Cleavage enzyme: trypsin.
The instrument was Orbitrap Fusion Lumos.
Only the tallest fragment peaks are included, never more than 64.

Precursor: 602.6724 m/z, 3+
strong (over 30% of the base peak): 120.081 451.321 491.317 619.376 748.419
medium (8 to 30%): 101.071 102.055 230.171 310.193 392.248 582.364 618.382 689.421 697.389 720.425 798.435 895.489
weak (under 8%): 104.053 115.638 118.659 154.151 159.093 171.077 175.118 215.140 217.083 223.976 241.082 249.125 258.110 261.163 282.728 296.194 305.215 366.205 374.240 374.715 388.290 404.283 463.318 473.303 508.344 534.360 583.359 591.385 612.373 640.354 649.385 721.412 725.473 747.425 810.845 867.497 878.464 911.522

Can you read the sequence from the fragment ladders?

With m/z 602.6724 and charge 3+, the precursor has a neutral mass of 1804.995 Da.

y ladder from the C-terminus, baseline water + proton = 19.018:
y1 451.321: +432.303 = K(+304.21)
y2 582.364: +131.043 = M
y3 697.389: +115.025 = D
y4 798.435: +101.046 = T
y5 911.522: +113.087 = L/I
From the last y ion to the intact peptide (MH+): 894.48 = a gap of unknown composition

The b ladder begins at 1.007 (a proton) and is read from the N-terminus:
b1 392.248: +391.241 = S with the terminal +304.21
b2 491.317: +99.069 = V
b3 619.376: +128.059 = Q
b4 748.419: +129.043 = E
b5 895.489: +147.070 = F

The sequence assigned to this spectrum is [+304.2071]-SVQEFLTDMK[+304.2071], and its computed mass is 1804.989 Da. The ladders do not distinguish L from I.

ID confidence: almost certain, 99%
Marked peaks: 101.07 Q immonium, 102.06 E immonium, 104.05 M immonium, 120.08 F immonium, 215.14 internal-LT, 217.08 internal-TD, 258.11 internal-QE, 261.16 internal-FL, 305.22 intact tag, 392.25 b1, 451.32 y1, 463.32 a2, 473.30 b2-H2O, 491.32 b2, 582.36 y2, 591.39 a3, 619.38 b3, 697.39 y3, 720.43 a4, 748.42 b4, 798.44 y4, 867.50 a5, 878.46 b5-NH3, 895.49 b5, 911.52 y5